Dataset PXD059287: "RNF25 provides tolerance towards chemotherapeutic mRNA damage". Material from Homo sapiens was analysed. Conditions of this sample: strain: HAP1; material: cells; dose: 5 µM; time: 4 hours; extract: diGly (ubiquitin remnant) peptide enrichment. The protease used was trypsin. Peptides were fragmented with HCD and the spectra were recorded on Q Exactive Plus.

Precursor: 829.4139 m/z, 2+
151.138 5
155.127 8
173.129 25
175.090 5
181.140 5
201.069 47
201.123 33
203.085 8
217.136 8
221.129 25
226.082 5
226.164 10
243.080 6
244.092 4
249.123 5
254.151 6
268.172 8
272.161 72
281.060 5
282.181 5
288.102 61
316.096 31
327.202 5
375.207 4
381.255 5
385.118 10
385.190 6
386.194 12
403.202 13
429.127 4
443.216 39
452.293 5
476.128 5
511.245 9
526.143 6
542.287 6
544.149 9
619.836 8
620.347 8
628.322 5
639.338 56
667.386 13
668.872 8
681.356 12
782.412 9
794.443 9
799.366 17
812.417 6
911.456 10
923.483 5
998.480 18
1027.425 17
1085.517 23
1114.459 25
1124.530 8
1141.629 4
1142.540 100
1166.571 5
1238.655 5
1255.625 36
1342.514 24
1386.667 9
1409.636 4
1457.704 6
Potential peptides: {"SLAMLGSSEDNTALSR[Label:13C(6)]": 0.99}
PTMs: a heavy SILAC label on R16
Formula: C60[13C]6H114N20O27S
Calculated mass: 1656.8084 Da
Intensity explained: 45%
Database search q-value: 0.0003
From protein: Sorting nexin-1 (SNX1, Q13596)
Precursor neutral mass: 1656.813 Da
Order not fixed by the main ion series: S1-L2, N11-T12
Ions assigned:
151.138 5 n/a
155.127 8 n/a
173.129 25 a2
175.090 5 AM-CO internal
181.140 5 y1
201.069 47 n/a
201.123 33 b2
203.085 8 AM internal
217.136 8 n/a
221.129 25 n/a
226.082 5 n/a
226.164 10 n/a
243.080 6 n/a
244.092 4 n/a
249.123 5 n/a
254.151 6 b3-H2O
268.172 8 y2
272.161 72 b3
281.060 5 n/a
282.181 5 n/a
288.102 61 n/a
316.096 31 n/a
327.202 5 n/a
375.207 4 a4
381.255 5 y3
385.118 10 n/a
385.190 6 b4-H2O
386.194 12 n/a
403.202 13 b4
429.127 4 n/a
443.216 39 n/a
452.293 5 y4
476.128 5 n/a
511.245 9 n/a
526.143 6 n/a
542.287 6 n/a
544.149 9 n/a
619.836 8 n/a
620.347 8 n/a
628.322 5 y12++
639.338 56 n/a
667.386 13 y6
668.872 8 n/a
681.356 12 n/a
782.412 9 y7
794.443 9 n/a
799.366 17 n/a
812.417 6 n/a
911.456 10 y8
923.483 5 n/a
998.480 18 y9
1027.425 17 n/a
1085.517 23 y10
1114.459 25 n/a
1124.530 8 y11-H2O
1141.629 4 n/a
1142.540 100 y11
1166.571 5 n/a
1238.655 5 n/a
1255.625 36 y12
1342.514 24 n/a
1386.667 9 y13
1409.636 4 n/a
1457.704 6 y14